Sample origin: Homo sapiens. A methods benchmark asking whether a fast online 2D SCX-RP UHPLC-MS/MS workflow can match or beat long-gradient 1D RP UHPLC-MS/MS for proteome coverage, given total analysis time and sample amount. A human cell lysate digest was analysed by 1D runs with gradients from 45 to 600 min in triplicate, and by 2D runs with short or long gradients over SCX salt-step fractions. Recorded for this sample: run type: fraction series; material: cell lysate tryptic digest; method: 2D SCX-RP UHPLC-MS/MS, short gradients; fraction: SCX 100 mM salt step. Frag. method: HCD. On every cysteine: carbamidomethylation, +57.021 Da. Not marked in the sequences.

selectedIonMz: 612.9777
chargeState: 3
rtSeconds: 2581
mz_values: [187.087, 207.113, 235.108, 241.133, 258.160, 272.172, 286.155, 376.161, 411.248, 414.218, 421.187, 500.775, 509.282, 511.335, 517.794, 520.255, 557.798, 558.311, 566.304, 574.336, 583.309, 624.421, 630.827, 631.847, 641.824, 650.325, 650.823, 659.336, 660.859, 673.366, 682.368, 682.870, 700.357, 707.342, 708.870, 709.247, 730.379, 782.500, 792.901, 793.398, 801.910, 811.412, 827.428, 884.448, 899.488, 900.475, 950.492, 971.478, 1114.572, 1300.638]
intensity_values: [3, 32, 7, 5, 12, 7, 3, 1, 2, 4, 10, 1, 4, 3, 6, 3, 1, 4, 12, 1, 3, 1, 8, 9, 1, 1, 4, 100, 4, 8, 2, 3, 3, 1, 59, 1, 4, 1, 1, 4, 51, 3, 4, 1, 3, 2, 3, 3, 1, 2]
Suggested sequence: SFWVGENTNNLFRPR
Confidence: high, 99%
Formula: C83H121N25O23
Explained intensity: 81%
Cleavages seen: 7 of 14
Protein match: G-protein coupled receptor-associated sorting protein 2 (GPRASP2, Q96D09)
Position in protein: 293-307
Protein's organism: Homo sapiens
Residues whose order the peaks leave open: S1-F2, T8-R13, P14-R15
Fragment annotation: 207.11 = a2, 235.11 = b2, 258.16 = int(WV-CO), 272.17 = y2, 286.16 = int(WV), 411.25 = y3-NH3, 421.19 = b3, 509.28 = y8(2+), 520.26 = b4, 558.31 = y4-NH3, 566.30 = y9(2+), 630.83 = y10(2+), 650.33 = y11-H2O(2+), 650.82 = y11-NH3(2+), 659.34 = y11(2+), 700.36 = y12-NH3(2+), 708.87 = y12(2+), 792.90 = y13-H2O(2+), 793.40 = y13-NH3(2+), 801.91 = y13(2+), 899.49 = y7-NH3, 1114.57 = y9-NH3, 1300.64 = y11-NH3